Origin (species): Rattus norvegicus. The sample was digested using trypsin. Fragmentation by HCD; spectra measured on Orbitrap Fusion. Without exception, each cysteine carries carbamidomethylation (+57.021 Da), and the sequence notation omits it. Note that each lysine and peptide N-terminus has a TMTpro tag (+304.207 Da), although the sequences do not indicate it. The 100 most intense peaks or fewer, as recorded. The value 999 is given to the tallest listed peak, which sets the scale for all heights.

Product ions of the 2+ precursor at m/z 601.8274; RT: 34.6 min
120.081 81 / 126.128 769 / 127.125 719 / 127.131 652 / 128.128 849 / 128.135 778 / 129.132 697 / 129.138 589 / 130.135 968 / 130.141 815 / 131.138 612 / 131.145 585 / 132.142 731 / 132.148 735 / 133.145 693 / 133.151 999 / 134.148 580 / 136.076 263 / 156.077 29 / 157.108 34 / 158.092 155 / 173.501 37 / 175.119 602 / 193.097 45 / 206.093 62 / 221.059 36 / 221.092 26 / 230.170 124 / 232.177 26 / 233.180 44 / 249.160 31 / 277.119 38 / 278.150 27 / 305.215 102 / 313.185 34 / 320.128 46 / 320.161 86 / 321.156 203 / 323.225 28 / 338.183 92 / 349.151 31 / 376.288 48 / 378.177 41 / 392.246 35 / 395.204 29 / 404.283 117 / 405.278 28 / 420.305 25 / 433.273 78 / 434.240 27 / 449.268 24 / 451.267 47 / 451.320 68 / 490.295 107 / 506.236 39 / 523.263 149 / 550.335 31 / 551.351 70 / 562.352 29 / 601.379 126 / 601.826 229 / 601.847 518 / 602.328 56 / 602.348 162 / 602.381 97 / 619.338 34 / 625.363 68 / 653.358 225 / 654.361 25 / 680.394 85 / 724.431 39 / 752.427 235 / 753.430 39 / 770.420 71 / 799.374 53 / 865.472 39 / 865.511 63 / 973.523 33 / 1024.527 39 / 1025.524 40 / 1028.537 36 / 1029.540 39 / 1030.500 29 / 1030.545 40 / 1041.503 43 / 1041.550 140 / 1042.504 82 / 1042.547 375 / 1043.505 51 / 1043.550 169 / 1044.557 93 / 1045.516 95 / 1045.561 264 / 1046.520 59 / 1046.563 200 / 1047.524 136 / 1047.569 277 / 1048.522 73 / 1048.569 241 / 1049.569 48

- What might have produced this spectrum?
  #1 VFEQGYR, very high

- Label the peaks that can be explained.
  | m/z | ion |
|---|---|
| 175.119 | y1 |
| 338.183 | y2 |
| 395.204 | y3 |
| 523.263 | y4 |
| 799.374 | y6 |
| 404.283 | b1 |
| 551.351 | b2 |
| 680.394 | b3 |
| 865.472 | b5 |
| 1028.537 | b6 |
| 157.108 | y1-18 |
| 158.092 | y1-17 |
| 321.156 | y2-17 |
| 378.177 | y3-17 |
| 506.236 | y4-17 |
| 376.288 | a1 |
| 601.826 | p(2+) |
| 349.151 | int QGY |
| 120.081 | imm F |
| 136.076 | imm Y |
| 305.215 | tag ion |
| 126.128 | reporter ion |
| 127.125 | reporter ion |
| 127.131 | reporter ion |
| 128.128 | reporter ion |
| 128.135 | reporter ion |
| 129.132 | reporter ion |
| 129.138 | reporter ion |
| 130.135 | reporter ion |
| 130.141 | reporter ion |
| 131.138 | reporter ion |
| 131.145 | reporter ion |
| 132.142 | reporter ion |
| 132.148 | reporter ion |
| 133.145 | reporter ion |
| 133.151 | reporter ion |
| 134.148 | reporter ion |
| 602.328 | p(2+) M+1 |
| 1029.540 | b6 M+1 |
| 1030.545 | b6 M+2 |

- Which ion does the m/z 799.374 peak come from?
  The peak at m/z 799.374 is assigned to y6, which represents the last 6 residues (FEQGYR), charge 1+.

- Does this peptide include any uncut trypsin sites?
  Zero.

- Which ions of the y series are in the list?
  y1, y2, y3, y4 and y6.